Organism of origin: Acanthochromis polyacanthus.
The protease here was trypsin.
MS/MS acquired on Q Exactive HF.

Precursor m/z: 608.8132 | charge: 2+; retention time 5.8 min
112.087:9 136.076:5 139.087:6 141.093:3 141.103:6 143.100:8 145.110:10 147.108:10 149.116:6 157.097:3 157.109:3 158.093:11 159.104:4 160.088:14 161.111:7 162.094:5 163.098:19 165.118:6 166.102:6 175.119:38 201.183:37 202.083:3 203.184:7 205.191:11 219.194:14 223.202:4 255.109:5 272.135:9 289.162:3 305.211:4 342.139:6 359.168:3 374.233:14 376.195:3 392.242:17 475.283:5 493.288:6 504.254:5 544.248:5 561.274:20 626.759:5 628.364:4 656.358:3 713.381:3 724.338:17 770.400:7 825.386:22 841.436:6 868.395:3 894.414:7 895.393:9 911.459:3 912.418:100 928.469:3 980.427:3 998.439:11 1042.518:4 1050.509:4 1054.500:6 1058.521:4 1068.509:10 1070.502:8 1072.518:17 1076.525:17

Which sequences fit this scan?
(itraq8)-STYGGASNR
Est. probability: 0.99

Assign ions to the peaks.
y1 = 175.119 | y2 = 289.162 | y3 = 376.195 | y5 = 504.254 | y6 = 561.274 | y7 = 724.338 | y8 = 825.386 | b1 = 392.242 | b2 = 493.288 | b3 = 656.358 | b4 = 713.381 | b5 = 770.400 | b6 = 841.436 | b7 = 928.469 | b8 = 1042.518 | y1-H2O = 157.109 | y1-NH3 = 158.093 | y2-NH3 = 272.135 | y3-NH3 = 359.168 | y6-NH3 = 544.248 | b2-H2O = 475.283 | a3 = 628.364 | imm R-NH3 = 112.087 | imm Y = 136.076 | whole tag = 305.211

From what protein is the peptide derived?
Keratin 8 (A0A3Q1GSQ6), residues 40 to 48; the same sequence is also encoded elsewhere (other genes: 1).